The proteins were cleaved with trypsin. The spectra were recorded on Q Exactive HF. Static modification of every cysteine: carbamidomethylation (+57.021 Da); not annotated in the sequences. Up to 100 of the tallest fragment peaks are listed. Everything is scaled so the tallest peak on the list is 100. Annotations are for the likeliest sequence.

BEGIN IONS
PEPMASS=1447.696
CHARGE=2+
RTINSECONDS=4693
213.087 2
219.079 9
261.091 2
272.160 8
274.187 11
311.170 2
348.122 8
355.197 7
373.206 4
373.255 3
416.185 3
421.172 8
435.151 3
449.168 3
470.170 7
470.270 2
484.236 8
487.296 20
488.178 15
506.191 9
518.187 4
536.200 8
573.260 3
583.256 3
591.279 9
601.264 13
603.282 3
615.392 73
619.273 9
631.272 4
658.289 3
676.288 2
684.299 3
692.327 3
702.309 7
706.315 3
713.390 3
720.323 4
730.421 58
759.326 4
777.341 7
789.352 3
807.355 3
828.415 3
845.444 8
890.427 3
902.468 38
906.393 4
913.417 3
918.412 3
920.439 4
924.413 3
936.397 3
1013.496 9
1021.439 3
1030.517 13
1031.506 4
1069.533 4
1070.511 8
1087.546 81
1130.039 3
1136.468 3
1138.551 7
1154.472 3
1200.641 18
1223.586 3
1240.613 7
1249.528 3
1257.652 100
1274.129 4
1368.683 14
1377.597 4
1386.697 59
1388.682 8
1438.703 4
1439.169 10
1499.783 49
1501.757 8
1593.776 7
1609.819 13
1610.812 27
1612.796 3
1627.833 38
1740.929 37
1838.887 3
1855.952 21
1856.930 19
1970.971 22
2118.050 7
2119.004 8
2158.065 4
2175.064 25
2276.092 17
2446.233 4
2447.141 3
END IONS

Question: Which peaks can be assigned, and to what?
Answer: 274.187 = y2 | 373.255 = y3 | 487.296 = y4 | 615.392 = y5 | 730.421 = y6 | 845.444 = y7 | 902.468 = y8 | 1030.517 = y9 | 1087.546 = y10 | 1200.641 = y11 | 1257.652 = y12 | 1386.697 = y13 | 1499.783 = y14 | 1627.833 = y15 | 1740.929 = y16 | 1855.952 = y17 | 1970.971 = y18 | 2118.050 = y19 | 2175.064 = y20 | 2276.092 = y21 | 1138.551 = y21^2+ | 2446.233 = y23 | 1274.129 = y24^2+ | 219.079 = b2 | 348.122 = b3 | 449.168 = b4 | 506.191 = b5 | 619.273 = b6 | 720.323 = b7 | 777.341 = b8 | 924.413 = b9 | 1154.472 = b11 | 470.270 = y4-17 | 713.390 = y6-17 | 828.415 = y7-17 | 1013.496 = y9-17 | 1069.533 = y10-18 | 1070.511 = y10-17 | 1240.613 = y12-17 | 1368.683 = y13-18 | 1609.819 = y15-18 | 1610.812 = y15-17 | 2158.065 = y20-17 | 1130.039 = y21-17^2+ | 488.178 = b5-18 | 601.264 = b6-18 | 702.309 = b7-18 | 759.326 = b8-18 | 906.393 = b9-18 | 1021.439 = b10-18 | 1136.468 = b11-18 | 1249.528 = b12-18 | 1377.597 = b13-18 | 421.172 = a4 | 591.279 = a6 | 692.327 = a7 | 1438.703 = parent-18^2+ | 1439.169 = parent-17^2+ | 261.091 = int(ME) | 272.160 = int(TGL) | 373.206 = int(TGLT) | 435.151 = int(GFDD)

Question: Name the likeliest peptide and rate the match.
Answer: {"SMETGLTGFDDIQLEGIGQGDDKNVVR": "firm, 99%"}

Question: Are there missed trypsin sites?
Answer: Uncut after K23; total 1.

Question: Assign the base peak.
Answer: The identity of the m/z 1257.652 peak is y12: the last 12 residues (GIGQGDDKNVVR), charge 1+.